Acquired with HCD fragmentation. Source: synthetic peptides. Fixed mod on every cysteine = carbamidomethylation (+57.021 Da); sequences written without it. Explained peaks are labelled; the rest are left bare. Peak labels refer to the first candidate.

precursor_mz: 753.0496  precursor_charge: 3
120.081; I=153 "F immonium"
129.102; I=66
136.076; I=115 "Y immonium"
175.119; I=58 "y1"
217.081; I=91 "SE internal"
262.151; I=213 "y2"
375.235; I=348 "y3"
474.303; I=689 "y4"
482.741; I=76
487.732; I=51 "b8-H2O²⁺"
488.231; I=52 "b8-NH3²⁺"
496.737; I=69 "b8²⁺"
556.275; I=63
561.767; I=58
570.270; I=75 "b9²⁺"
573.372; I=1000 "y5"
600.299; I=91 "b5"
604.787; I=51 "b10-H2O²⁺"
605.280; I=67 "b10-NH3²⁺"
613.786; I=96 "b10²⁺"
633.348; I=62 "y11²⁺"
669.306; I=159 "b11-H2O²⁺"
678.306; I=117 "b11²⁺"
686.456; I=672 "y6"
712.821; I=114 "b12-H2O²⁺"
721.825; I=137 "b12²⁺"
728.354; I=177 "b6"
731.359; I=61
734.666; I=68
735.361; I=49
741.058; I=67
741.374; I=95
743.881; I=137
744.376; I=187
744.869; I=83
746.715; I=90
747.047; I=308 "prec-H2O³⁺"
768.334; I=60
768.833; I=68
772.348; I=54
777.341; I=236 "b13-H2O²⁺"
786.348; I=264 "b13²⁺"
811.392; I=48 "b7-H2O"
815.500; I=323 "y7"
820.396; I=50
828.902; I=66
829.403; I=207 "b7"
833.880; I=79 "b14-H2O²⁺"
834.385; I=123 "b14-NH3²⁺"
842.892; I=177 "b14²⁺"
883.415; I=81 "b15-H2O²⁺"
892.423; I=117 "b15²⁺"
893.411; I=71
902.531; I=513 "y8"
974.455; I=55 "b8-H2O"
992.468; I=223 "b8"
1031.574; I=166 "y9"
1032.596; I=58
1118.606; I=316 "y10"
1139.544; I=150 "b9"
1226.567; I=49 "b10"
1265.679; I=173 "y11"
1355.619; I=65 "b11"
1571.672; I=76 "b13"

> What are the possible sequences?
- VDKEQQTYFSESEIVVISR (0.99)

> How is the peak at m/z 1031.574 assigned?
The peak at m/z 1031.574 belongs to y9, i.e. the last 9 residues (ESEIVVISR), charge 1+.

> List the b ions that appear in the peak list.
b5, b6, b7, b8, b9, b10, b11, b12, b13, b14 and b15.

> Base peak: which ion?
m/z 573.372 = y5; the last 5 residues (VVISR), charge 1+.